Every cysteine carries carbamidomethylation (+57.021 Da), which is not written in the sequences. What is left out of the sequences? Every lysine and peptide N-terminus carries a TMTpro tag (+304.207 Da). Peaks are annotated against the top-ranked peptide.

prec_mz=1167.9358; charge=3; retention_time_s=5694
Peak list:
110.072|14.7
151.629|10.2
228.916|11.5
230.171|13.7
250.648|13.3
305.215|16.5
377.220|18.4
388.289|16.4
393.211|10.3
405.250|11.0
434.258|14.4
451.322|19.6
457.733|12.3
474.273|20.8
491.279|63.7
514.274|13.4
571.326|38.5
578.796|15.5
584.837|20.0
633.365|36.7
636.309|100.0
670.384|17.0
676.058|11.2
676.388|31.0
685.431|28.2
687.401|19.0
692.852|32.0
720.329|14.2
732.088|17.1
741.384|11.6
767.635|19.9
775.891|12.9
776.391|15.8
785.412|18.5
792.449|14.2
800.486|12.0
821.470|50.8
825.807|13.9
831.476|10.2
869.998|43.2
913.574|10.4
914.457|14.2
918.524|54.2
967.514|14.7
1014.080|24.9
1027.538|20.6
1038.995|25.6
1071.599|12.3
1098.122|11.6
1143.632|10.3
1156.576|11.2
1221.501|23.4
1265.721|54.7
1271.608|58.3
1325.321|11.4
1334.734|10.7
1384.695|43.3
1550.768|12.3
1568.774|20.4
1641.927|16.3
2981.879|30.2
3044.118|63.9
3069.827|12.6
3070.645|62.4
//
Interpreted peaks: y1 (451.322), y3 (685.431), y8++ (584.837), y9 (1265.721), y9++ (633.365), y15++ (967.514), b1 (434.258), b3 (670.384), b4 (785.412), b4++ (393.211), b5 (914.457), b5++ (457.733), b6 (1027.538), b6++ (514.274), b7 (1156.576), b7++ (578.796), b8 (1271.608), b8++ (636.309), b9 (1384.695), b9++ (692.852), b10++ (741.384), b11 (1568.774), y10-H3PO4 (1334.734), y13-H3PO4 (1641.927), y13-H3PO4++ (821.470), y14-H3PO4++ (869.998), y15-H3PO4++ (918.524), b11-H2O (1550.768), b11-H2O++ (775.891), internal PPPL (405.250), imm. H (110.072), tag ion (305.215), b11-H2O++ 13C (776.391)
Potential peptides:
1. EVHDELEDLPSPPPPLS[Phospho]PPPTTSPHK [98%]
Share of listed intensity explained: 56%
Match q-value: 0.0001
From protein: Gephyrin (Gphn, Q8BUV3)
Residues: 178-203
Species: Mus musculus
Neutral mass: 3500.786 Da

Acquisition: Species sampled: Mus musculus. Whole brains snap-frozen, trypsin-digested, fractionated by solid-phase extraction; phosphopeptides enriched by site-specific antibody immunoaffinity (protein A beads); LC-MS/MS on Orbitrap Fusion. Experimental condition: material: whole brain; time: postnatal day 21; extract: phosphopeptide immunoaffinity enrichment. Enzymatic digestion was performed using trypsin. Precursors were fragmented using HCD; instrument: Orbitrap Fusion.